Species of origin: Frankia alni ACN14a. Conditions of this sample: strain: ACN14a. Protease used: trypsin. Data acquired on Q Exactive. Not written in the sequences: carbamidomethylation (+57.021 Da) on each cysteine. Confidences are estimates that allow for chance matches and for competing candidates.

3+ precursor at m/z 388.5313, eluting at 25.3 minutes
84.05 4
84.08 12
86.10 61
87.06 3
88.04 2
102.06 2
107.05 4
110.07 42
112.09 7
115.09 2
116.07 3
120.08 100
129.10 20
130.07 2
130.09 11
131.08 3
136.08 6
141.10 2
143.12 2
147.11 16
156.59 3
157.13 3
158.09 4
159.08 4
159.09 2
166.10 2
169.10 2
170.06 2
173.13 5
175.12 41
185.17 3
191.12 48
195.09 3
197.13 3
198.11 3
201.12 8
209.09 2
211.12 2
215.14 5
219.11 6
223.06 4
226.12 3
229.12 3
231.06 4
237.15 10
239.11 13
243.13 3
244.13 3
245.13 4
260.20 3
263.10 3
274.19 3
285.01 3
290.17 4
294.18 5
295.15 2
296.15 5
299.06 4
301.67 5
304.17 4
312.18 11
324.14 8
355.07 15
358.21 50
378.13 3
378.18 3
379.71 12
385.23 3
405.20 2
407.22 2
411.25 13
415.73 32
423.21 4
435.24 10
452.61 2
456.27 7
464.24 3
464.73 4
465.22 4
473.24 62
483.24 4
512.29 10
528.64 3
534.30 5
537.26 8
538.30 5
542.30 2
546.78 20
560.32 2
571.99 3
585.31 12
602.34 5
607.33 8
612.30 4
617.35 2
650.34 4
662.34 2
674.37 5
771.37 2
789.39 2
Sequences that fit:
  AFDDIEAARR (0.99)
Modifications: none
Error: -0.9 ppm
Share of listed intensity explained: 57%
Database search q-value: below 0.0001
Source protein: Carboxymethylenebutenolidase (Dienelactone hydrolase) (DLH) (FRAAL4887, Q0RG61)
Residues: 108-117
Species: Frankia alni
Precursor neutral mass: 1162.572 Da
Stretches of unproven order: A7-R9
Fragment ions:
84.05	Imm-E-H2O
86.10	Imm-L/I
88.04	Imm-D
102.06	Imm-E
112.09	Imm-R-NH3
120.08	Imm-F
158.09	y1-NH3
175.12	y1
191.12	a2
201.12	internal DI-CO
215.14	internal IE-CO
219.11	b2
229.12	internal DI
231.06	internal DD
237.15	y4²⁺
243.13	internal IE
263.10	internal FD
301.67	y5²⁺
358.21	y6²⁺
378.13	internal FDD
385.23	y3-NH3
407.22	y7-NH3²⁺
415.73	y7²⁺
456.27	y4-NH3
464.24	y8-H2O²⁺
464.73	y8-NH3²⁺
473.24	y8²⁺
546.78	y9²⁺
585.31	y5-NH3
602.34	y5